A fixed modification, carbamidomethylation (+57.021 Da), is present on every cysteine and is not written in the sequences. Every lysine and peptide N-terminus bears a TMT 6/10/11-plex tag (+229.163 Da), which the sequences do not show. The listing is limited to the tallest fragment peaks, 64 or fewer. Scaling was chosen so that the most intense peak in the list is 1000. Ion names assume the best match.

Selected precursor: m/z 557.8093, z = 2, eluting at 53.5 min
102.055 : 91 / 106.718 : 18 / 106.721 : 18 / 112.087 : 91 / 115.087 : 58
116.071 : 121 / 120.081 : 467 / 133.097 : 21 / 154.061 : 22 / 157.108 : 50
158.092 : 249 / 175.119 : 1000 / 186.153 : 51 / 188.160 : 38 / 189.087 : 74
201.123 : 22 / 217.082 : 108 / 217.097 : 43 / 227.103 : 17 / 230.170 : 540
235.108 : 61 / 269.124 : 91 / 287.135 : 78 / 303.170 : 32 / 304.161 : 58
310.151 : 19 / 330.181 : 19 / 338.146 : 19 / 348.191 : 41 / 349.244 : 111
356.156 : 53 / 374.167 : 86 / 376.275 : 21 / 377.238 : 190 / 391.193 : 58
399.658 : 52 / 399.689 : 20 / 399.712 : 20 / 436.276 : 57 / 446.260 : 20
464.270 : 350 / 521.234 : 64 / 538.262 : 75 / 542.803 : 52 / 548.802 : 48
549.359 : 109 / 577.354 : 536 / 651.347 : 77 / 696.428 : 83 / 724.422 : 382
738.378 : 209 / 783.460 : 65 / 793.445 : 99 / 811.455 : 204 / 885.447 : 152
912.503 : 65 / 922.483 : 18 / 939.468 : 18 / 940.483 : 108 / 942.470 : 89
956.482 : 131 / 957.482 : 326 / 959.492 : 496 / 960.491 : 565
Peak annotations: 175.119 = y1 +R; 304.161 = y2 +E; 391.193 = y3 +S; 538.262 = y4 +F; 651.347 = y5 +L; 738.378 = y6 +S; 377.238 = b1 +F; 464.270 = b2 +S; 577.354 = b3 +L; 724.422 = b4 +F; 811.455 = b5 +S; 157.108 = y1-H2O; 158.092 = y1-NH3; 287.135 = y2-NH3; 374.167 = y3-NH3; 521.234 = y4-NH3; 446.260 = b2-H2O; 793.445 = b5-H2O; 922.483 = b6-H2O; 349.244 = a1; 436.276 = a2; 549.359 = a3; 696.428 = a4; 783.460 = a5; 548.802 = precursor-H2O++; 189.087 = internal SE-CO; 201.123 = internal SL; 217.082 = internal SE; 217.097 = internal FS-H2O; 235.108 = internal FS; 330.181 = internal SLF-H2O; 348.191 = internal SLF; 102.055 = imm. E; 112.087 = imm. R-NH3; 120.081 = imm. F; 230.170 = tag ion
Leading candidate: FSLFSER
ID confidence: high
Competing matches: none close
PTMs: only the fixed ones | Monoisotopic mass: 1113.6021 Da | Mass error: +1.7 ppm | Order taken from the database: none

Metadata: The sample was obtained from Rattus norvegicus. Thermal proteome profiling is applied to tissues from animals dosed with the histone deacetylase inhibitor panobinostat, and to whole blood, to map proteome-wide thermal stability and organ-specific target and off-target engagement. Samples heated across a temperature range are multiplexed with TMT10 labels, so each run holds several temperature points. Digest: trypsin. Tandem mass spectra were obtained on Q Exactive by means of HCD fragmentation.